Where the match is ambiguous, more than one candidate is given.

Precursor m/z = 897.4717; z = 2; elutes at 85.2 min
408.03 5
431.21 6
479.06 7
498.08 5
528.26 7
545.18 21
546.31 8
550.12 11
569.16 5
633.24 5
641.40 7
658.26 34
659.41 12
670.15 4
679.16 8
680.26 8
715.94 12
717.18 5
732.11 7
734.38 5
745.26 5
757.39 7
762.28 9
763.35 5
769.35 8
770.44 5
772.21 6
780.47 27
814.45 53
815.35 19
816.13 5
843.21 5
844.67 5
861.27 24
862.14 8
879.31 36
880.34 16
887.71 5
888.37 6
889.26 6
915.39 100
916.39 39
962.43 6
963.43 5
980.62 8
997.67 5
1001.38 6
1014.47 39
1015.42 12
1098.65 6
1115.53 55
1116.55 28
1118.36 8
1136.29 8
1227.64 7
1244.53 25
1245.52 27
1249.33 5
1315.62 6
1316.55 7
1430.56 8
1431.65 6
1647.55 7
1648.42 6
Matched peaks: 431.21 y_4, 545.18 y_5, 658.26 y_6, 757.39 y_7, 814.45 y_8, 915.39 y_9, 1014.47 y_10, 1115.53 y_11, 1244.53 y_12, 1315.62 y_13, 1430.56 y_14, 715.94 y_14++, 780.47 y_15++, 479.06 b_4, 550.12 b_5, 679.16 b_6, 879.31 b_8, 1136.29 b_11, 1249.33 b_12, 1647.55 b_16, 528.26 y_5-NH3, 1227.64 y_12-NH3, 762.28 b_7-H2O, 861.27 b_8-H2O, 1118.36 b_11-H2O, 888.37 prec-H2O++, 546.31 y_5 isotope, 659.41 y_6 isotope, 763.35 b_7-H2O isotope, 815.35 y_8 isotope, 862.14 b_8-H2O isotope, 880.34 b_8 isotope, 916.39 y_9 isotope, 1015.42 y_10 isotope, 1116.55 y_11 isotope, 1431.65 y_14 isotope, 1648.42 b_16 isotope
Top candidate: AYEDAETVTGVINGKVK
Est. probability: 99%
Next best: nothing close
Modifications: none
Elemental formula: C78H128N20O28
Protein: Small ribosomal subunit protein bS1 (rpsA, P0AG69)
Protein positions: 101-117
Taxon: Escherichia coli
Order not shown by the fragments: A1-Y2, G14-V16

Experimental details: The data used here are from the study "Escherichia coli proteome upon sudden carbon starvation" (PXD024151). Source species: Escherichia coli. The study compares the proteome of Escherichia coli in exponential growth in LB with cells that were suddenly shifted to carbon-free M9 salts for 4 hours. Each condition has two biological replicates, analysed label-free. Conditions of this sample: material: cells. Peptides were generated by digestion with trypsin. Spectra from LTQ Orbitrap Elite, fragmentation method CID. Low-resolution MS/MS; allow 0.5 m/z on fragment masses.